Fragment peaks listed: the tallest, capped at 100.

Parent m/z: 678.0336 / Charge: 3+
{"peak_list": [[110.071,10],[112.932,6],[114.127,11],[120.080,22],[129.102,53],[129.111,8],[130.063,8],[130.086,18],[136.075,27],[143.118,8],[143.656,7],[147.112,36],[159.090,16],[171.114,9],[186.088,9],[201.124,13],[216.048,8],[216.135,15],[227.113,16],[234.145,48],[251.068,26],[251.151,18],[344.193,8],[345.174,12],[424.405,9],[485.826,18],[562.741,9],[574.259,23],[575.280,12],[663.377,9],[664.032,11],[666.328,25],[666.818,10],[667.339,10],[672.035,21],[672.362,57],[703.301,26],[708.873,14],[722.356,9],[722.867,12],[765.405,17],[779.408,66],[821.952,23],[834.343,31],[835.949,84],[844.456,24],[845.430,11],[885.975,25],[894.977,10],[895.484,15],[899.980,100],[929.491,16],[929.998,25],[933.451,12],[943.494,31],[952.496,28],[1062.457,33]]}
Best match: SRNTDEMVELRILLQSK, 99%
Mods: none
Molecular formula: C85H150N26O29S
Monoisotopic mass: 2031.0783 Da
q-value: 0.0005
Source protein: Heterogeneous nuclear ribonucleoprotein K (HNRNPK, P61978)
Position in protein: 36-52
Neutral mass: 2031.079 Da
Residues whose order the peaks leave open: S1-R2, N3-D5, V8-E9, L10-R11
Peak assignments: 129.102 (y1-18); 130.086 (y1-17); 147.112 (y1); 216.135 (y2-18); 227.113 (b2-17); 234.145 (y2); 344.193 (y3-18); 345.174 (y3-17); 485.826 (y8(2+)); 574.259 (b5); 666.328 (b11(2+)); 672.035 (prec-18(3+)); 672.362 (prec-17(3+)); 703.301 (b6); 722.867 (b12(2+)); 779.408 (b13(2+)); 834.343 (b7); 835.949 (b14(2+)); 885.975 (y15-18(2+)); 894.977 (y15(2+)); 895.484 (y15(2+) M+1); 899.980 (b15(2+)); 943.494 (b16(2+)); 1062.457 (b9)

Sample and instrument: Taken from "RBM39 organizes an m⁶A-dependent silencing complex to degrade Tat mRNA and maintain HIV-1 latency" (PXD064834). Species sampled: Homo sapiens. Experimental condition: strain: J-Lat 10.6 (latently HIV-1-infected Jurkat); material: cell lysate; extract: RNA pull-down eluate. Protein cleavage by trypsin. MS2 spectra: HCD, acquired on Orbitrap Fusion Lumos.